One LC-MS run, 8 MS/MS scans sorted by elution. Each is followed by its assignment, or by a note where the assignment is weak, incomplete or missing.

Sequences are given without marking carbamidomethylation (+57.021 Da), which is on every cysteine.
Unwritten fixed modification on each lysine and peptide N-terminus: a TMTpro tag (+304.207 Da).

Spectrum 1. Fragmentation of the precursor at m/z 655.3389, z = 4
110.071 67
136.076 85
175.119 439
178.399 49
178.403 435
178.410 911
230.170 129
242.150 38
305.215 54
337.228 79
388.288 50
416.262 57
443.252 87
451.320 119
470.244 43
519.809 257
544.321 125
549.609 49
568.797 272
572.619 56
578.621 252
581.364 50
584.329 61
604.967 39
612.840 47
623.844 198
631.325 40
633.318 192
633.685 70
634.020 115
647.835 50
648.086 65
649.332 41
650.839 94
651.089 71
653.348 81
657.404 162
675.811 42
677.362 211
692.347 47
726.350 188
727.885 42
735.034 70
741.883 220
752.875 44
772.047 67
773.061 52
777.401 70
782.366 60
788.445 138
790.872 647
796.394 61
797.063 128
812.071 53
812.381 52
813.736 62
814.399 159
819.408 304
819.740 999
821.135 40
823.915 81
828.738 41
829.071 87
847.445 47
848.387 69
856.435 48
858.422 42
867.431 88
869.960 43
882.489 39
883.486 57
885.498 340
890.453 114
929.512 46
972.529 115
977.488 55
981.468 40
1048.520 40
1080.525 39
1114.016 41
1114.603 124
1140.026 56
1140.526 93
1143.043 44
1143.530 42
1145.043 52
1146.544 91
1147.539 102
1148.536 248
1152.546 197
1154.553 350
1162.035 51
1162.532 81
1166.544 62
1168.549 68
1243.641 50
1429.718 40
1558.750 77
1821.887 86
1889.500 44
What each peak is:
| m/z | ion |
|---|---|
| 175.12 | y1 |
| 416.26 | y3 |
| 544.32 | y4 |
| 657.40 | y5 |
| 788.45 | y6 |
| 885.50 | y7 |
| 443.25 | y7^2+ |
| 972.53 | y8 |
| 1114.60 | y10 |
| 633.32 | y11^2+ |
| 726.35 | y13^2+ |
| 790.87 | y14^2+ |
| 848.39 | y15^2+ |
| 519.81 | b4^2+ |
| 584.33 | b5^2+ |
| 612.84 | b6^2+ |
| 677.36 | b7^2+ |
| 752.88 | b8^2+ |
| 823.92 | b10^2+ |
| 867.43 | b11^2+ |
| 981.47 | b13^2+ |
| 782.37 | y14-17^2+ |
| 1558.75 | b9-17 |
| 858.42 | b11-18^2+ |
| 650.84 | precursor-18^4+ |
| 651.09 | precursor-17^4+ |
| 470.24 | internal PMLQ |
| 305.22 | whole tag |
Call: GKEDEGEEAASPMLQIQR plus a sodium ion in place of a proton (+21.982 Da), site not determined
Assignment confidence: 90%

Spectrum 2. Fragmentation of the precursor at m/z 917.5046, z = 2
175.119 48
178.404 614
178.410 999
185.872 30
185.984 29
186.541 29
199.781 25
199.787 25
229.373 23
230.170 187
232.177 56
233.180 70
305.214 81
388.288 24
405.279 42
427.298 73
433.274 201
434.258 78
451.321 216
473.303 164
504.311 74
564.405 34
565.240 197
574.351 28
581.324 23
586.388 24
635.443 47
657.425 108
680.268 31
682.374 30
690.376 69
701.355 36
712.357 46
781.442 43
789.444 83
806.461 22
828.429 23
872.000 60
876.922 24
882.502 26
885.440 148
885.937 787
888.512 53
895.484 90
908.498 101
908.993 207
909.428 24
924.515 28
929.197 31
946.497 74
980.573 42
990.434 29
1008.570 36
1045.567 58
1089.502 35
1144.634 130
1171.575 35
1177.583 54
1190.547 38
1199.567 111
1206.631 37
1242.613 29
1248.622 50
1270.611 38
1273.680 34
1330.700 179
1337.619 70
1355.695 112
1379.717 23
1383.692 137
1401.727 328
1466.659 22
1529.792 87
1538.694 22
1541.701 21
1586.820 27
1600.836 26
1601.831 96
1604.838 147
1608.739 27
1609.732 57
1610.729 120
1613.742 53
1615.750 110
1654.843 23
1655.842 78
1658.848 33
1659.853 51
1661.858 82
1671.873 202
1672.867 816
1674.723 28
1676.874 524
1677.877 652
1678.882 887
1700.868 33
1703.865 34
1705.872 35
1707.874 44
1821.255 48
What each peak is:
| m/z | ion |
|---|---|
| 451.32 | y1 |
| 564.41 | y2 |
| 635.44 | y3 |
| 946.50 | y5 |
| 1045.57 | y6 |
| 1144.63 | y7 |
| 1273.68 | y8 |
| 1330.70 | y9 |
| 1401.73 | y10 |
| 433.27 | b1 |
| 504.31 | b2 |
| 690.38 | b4 |
| 789.44 | b5 |
| 888.51 | b6 |
| 1199.57 | b8 |
| 1270.61 | b9 |
| 1383.69 | b10 |
| 405.28 | a1 |
| 1171.58 | a8 |
| 1242.61 | a9 |
| 1355.70 | a10 |
| 908.50 | precursor-18^2+ |
| 908.99 | precursor-17^2+ |
| 305.21 | whole tag |
Call: QAGEVVCEAIK + a sodium ion in place of a proton (+21.982 Da) (site open)
Assignment confidence: 90%

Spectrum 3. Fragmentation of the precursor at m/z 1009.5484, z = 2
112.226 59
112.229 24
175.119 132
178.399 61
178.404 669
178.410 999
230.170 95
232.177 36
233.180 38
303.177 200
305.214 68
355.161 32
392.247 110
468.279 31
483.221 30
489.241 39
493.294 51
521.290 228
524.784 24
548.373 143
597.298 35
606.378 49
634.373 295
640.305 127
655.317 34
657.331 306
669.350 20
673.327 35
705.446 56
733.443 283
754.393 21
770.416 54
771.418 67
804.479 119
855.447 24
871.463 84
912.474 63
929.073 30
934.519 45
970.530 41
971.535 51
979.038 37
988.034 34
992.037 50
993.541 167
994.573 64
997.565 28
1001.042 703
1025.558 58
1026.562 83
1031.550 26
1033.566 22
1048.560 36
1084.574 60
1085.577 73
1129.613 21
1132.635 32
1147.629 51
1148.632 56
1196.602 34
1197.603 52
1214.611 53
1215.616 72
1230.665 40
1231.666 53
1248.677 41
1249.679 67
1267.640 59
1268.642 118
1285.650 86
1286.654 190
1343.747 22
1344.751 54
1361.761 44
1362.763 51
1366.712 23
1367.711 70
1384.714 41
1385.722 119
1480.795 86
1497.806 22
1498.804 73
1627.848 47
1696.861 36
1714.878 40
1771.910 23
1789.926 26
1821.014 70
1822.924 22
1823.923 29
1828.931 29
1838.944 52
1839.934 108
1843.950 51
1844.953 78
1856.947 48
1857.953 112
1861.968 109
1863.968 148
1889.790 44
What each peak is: none made
Call: unknown

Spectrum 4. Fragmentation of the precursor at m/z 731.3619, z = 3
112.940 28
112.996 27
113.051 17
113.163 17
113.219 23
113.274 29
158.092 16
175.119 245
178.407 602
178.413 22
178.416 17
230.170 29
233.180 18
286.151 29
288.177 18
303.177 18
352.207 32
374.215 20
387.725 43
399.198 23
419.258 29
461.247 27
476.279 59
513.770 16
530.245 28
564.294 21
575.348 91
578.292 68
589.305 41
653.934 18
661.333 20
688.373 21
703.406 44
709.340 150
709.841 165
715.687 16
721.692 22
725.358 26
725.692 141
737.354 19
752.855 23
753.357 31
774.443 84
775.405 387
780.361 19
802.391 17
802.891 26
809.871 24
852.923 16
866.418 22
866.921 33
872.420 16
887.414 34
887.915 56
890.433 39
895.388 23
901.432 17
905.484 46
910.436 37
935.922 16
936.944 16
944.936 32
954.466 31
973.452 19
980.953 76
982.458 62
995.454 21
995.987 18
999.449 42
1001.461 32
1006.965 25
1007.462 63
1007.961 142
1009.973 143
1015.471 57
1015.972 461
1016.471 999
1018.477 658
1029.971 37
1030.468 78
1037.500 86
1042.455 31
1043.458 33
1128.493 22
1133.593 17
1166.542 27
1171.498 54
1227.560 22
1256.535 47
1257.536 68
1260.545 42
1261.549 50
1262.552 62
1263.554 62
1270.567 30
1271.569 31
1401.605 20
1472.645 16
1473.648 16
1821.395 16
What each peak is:
| m/z | ion |
|---|---|
| 175.12 | y1 |
| 303.18 | y2 |
| 374.22 | y3 |
| 461.25 | y4 |
| 589.31 | y5 |
| 688.37 | y6 |
| 775.41 | y7 |
| 890.43 | y8 |
| 1037.50 | y9 |
| 887.41 | y16^2+ |
| 419.26 | b1 |
| 476.28 | b2 |
| 575.35 | b3 |
| 703.41 | b4 |
| 774.44 | b5 |
| 905.48 | b6 |
| 158.09 | y1-17 |
| 286.15 | y2-17 |
| 872.42 | y8-18 |
| 1171.50 | y10-17 |
| 1270.57 | y11-17 |
| 1401.61 | y12-17 |
| 1472.65 | y13-17 |
| 725.36 | precursor-18^3+ |
| 725.69 | precursor-17^3+ |
| 887.92 | y16^2+ iso1 |
| 1271.57 | y11-17 iso1 |
| 1473.65 | y13-17 iso1 |
Call: NGVQAMVEFDSVQSAQR, carrying a sodium ion in place of a proton (+21.982 Da) at an undetermined site
Assignment confidence: 90%

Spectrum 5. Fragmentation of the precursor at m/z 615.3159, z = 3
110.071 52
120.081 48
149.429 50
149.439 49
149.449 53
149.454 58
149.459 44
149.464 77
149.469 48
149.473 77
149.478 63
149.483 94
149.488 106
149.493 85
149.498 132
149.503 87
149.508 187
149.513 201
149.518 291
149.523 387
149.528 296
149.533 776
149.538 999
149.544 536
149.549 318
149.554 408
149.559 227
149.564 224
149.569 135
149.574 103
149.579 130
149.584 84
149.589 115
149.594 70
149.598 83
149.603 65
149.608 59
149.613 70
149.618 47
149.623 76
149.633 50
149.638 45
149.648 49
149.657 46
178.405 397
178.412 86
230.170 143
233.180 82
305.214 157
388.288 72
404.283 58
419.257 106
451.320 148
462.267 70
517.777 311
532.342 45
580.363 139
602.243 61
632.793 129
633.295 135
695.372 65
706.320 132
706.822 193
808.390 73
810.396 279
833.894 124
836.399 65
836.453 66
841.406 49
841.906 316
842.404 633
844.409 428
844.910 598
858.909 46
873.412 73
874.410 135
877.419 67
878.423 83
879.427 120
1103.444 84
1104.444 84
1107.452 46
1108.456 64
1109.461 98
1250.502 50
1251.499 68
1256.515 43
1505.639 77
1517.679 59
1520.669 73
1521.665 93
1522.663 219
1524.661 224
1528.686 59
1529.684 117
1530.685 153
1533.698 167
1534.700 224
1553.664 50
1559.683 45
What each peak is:
| m/z | ion |
|---|---|
| 451.32 | y1 |
| 580.36 | y2 |
| 517.78 | y6^2+ |
| 419.26 | b1 |
| 695.37 | b3 |
| 810.40 | b4 |
| 120.08 | imm. F |
| 305.21 | whole tag |
Call: NFEDVAFDEK + a sodium ion in place of a proton (+21.982 Da) (site open)
Assignment confidence: 35%

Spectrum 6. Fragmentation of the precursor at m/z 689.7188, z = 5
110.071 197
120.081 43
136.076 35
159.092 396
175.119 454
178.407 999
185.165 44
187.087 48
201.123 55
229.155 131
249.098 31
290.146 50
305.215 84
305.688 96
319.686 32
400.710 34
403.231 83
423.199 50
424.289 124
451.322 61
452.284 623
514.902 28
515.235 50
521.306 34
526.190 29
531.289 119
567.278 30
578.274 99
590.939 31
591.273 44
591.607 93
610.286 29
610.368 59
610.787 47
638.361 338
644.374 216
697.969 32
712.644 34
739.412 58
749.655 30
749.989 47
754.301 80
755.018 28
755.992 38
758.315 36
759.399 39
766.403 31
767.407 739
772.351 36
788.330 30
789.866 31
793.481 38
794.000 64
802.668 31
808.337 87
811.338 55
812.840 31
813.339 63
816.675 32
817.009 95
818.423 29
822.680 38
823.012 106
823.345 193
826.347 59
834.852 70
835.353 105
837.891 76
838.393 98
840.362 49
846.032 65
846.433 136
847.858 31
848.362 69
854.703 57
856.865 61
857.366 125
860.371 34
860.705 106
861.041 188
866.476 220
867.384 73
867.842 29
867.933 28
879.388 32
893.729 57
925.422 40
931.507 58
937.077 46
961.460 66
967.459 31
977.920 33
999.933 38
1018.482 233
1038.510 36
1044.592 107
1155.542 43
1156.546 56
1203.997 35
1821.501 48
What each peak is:
| m/z | ion |
|---|---|
| 175.12 | y1 |
| 290.15 | y2 |
| 403.23 | y3 |
| 531.29 | y4 |
| 644.37 | y5 |
| 759.40 | y6 |
| 846.43 | y7 |
| 961.46 | y8 |
| 1018.48 | y9 |
| 1155.54 | y10 |
| 578.27 | y10^2+ |
| 837.89 | y15^2+ |
| 822.68 | y22^3+ |
| 860.37 | y23^3+ |
| 452.28 | b1 |
| 638.36 | b2 |
| 767.41 | b3 |
| 866.48 | b4 |
| 925.42 | b13-18^2+ |
| 424.29 | a1 |
| 610.37 | a2 |
| 739.41 | a3 |
| 201.12 | internal IS |
| 110.07 | imm. H |
| 120.08 | imm. F |
| 136.08 | imm. Y |
| 159.09 | imm. W |
| 305.22 | whole tag |
| 823.01 | y22^3+ iso1 |
| 823.35 | y22^3+ iso2 |
| 838.39 | y15^2+ iso1 |
| 1156.55 | y10 iso1 |
Call: FWEVISDEHGIDPTGTYHGDSDLQLDR with a calcium ion in place of two protons (+37.947 Da); the site is not settled
Assignment confidence: 90%

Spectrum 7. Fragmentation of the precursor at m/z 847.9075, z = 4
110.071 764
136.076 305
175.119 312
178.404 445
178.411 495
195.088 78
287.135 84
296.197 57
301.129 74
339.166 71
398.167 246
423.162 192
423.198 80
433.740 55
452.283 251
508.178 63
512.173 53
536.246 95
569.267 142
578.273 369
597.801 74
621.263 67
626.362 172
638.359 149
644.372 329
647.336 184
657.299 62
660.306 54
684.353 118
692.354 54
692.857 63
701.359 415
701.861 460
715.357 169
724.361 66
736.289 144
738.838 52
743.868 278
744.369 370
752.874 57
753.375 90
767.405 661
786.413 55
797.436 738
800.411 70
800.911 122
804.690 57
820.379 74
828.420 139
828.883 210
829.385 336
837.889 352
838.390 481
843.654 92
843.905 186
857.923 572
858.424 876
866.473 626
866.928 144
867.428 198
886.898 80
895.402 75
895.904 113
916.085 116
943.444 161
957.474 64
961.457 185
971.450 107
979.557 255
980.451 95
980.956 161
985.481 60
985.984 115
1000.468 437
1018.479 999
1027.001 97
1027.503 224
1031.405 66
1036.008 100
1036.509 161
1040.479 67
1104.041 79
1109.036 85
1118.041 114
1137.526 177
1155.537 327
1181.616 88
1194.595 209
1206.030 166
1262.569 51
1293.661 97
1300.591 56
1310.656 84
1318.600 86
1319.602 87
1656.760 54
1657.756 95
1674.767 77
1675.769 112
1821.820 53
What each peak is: none made
Call: no confident match

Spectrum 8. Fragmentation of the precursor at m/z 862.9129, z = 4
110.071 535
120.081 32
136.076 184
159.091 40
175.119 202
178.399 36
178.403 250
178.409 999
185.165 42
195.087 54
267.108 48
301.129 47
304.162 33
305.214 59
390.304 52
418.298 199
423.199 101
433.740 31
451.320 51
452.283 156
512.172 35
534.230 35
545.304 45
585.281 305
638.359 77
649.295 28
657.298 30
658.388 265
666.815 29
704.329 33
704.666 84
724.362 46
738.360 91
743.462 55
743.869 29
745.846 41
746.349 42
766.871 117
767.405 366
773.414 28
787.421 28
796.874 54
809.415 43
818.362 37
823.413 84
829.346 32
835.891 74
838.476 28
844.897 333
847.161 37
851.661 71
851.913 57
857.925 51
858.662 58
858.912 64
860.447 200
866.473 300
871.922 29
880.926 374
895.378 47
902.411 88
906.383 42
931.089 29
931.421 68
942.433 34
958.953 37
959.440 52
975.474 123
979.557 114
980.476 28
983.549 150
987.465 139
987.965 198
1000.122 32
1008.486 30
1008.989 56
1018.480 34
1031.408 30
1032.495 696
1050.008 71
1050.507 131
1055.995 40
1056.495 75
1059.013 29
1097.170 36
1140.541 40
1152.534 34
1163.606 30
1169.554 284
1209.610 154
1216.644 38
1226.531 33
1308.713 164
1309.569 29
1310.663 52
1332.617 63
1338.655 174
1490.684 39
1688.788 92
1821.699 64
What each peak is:
| m/z | ion |
|---|---|
| 175.12 | y1 |
| 304.16 | y2 |
| 545.30 | y4 |
| 658.39 | y5 |
| 773.41 | y6 |
| 860.45 | y7 |
| 975.47 | y8 |
| 1032.50 | y9 |
| 1169.55 | y10 |
| 585.28 | y10^2+ |
| 1332.62 | y11 |
| 666.82 | y11^2+ |
| 1490.68 | y13 |
| 745.85 | y13^2+ |
| 1688.79 | y15 |
| 844.90 | y15^2+ |
| 902.41 | y16^2+ |
| 958.95 | y17^2+ |
| 987.47 | y18^2+ |
| 1056.00 | y19^2+ |
| 704.33 | y19^3+ |
| 452.28 | b1 |
| 638.36 | b2 |
| 767.41 | b3 |
| 866.47 | b4 |
| 979.56 | b5 |
| 1209.61 | b7 |
| 1338.66 | b8 |
| 738.36 | b9^2+ |
| 766.87 | b10^2+ |
| 823.41 | b11^2+ |
| 880.93 | b12^2+ |
| 1008.49 | b15^2+ |
| 1059.01 | b16^2+ |
| 1140.54 | b17^2+ |
| 931.09 | b22^3+ |
| 1152.53 | y10-17 |
| 835.89 | y15-18^2+ |
| 1226.53 | y22-18^2+ |
| 871.92 | b12-18^2+ |
| 1050.01 | b16-18^2+ |
| 838.48 | a4 |
| 1310.66 | a8 |
| 858.66 | precursor-17^4+ |
| 195.09 | internal HG |
| 267.11 | internal EH |
| 301.13 | internal YH |
| 423.20 | internal HGID |
| 657.30 | internal PTGTYH |
| 110.07 | imm. H |
| 120.08 | imm. F |
| 136.08 | imm. Y |
| 159.09 | imm. W |
| 305.21 | whole tag |
| 746.35 | y13^2+ iso1 |
| 858.91 | precursor-17^4+ iso1 |
| 931.42 | b22^3+ iso1 |
| 987.97 | y18^2+ iso1 |
| 1008.99 | b15^2+ iso1 |
| 1050.51 | b16-18^2+ iso1 |
| 1056.50 | y19^2+ iso1 |
Call: FWEVIS(fo)DEHGIDPTGTYHGDSDLQLER
Assignment confidence: 85%
Elemental formula: C146[13C]7H223N37[15N]2O52; Cleavages seen: 23 of 26

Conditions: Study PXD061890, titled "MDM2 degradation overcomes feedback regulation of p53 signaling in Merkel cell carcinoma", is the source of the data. Origin (species): Homo sapiens. Digestion of the proteins employed trypsin. Instrument = Orbitrap Fusion Lumos; fragmentation = HCD.